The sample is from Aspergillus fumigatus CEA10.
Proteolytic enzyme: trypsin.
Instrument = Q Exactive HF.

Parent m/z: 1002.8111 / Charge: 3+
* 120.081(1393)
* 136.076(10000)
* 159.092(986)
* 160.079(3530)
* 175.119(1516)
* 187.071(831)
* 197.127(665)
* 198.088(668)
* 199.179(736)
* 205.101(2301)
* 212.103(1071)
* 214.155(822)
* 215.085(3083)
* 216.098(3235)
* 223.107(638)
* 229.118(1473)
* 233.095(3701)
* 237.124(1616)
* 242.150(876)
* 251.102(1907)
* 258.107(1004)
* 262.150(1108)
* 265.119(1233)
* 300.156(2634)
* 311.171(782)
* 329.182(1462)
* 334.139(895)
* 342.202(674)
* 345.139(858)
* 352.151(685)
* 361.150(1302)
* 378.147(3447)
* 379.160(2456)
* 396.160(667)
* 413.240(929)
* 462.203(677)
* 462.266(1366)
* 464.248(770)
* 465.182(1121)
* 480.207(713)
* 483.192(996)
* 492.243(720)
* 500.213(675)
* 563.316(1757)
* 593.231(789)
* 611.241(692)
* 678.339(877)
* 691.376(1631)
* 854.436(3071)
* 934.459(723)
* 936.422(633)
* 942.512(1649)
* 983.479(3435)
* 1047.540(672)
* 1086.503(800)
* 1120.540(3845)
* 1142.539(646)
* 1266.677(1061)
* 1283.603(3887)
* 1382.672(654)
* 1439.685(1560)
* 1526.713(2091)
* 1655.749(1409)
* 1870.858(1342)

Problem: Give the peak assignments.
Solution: [(175.119, "y1"), (262.150, "y2"), (462.266, "y4"), (563.316, "y5"), (691.376, "y6"), (854.436, "y7"), (983.479, "y8"), (492.243, "y8 2+"), (1120.540, "y9"), (1283.603, "y10"), (1382.672, "y11"), (1439.685, "y12"), (1526.713, "y13"), (1655.749, "y14"), (1870.858, "y16"), (233.095, "b2"), (396.160, "b3"), (483.192, "b4"), (611.241, "b5"), (215.085, "b2-H2O"), (378.147, "b3-H2O"), (465.182, "b4-H2O"), (593.231, "b5-H2O"), (205.101, "a2"), (187.071, "int(DA)"), (198.088, "int(SQ-H2O)"), (214.155, "int(QI-CO)"), (216.098, "int(SQ)"), (223.107, "int(YS-CO)"), (229.118, "int(LD)"), (237.124, "int(TY-CO)"), (242.150, "int(QI)"), (251.102, "int(YS)"), (258.107, "int(QE)"), (265.119, "int(TY)"), (300.156, "int(LDA)"), (311.171, "int(SQI-H2O)"), (329.182, "int(SQI)"), (334.139, "int(TYS-H2O)"), (342.202, "int(ILD)"), (345.139, "int(SQE)"), (352.151, "int(TYS)"), (361.150, "int(YSQ-H2O)"), (379.160, "int(YSQ)"), (413.240, "int(ILDA)"), (480.207, "int(TYSQ)"), (136.076, "imm. Y")]

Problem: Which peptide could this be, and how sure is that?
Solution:
1) MTYSQILDALSQESGVYHEYQTSLSR | near certain, 99%

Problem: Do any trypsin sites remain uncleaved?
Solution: None present.

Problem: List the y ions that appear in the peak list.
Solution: y1, y2, y4, y5, y6, y7, y8, y9, y10, y11, y12, y13, y14 and y16.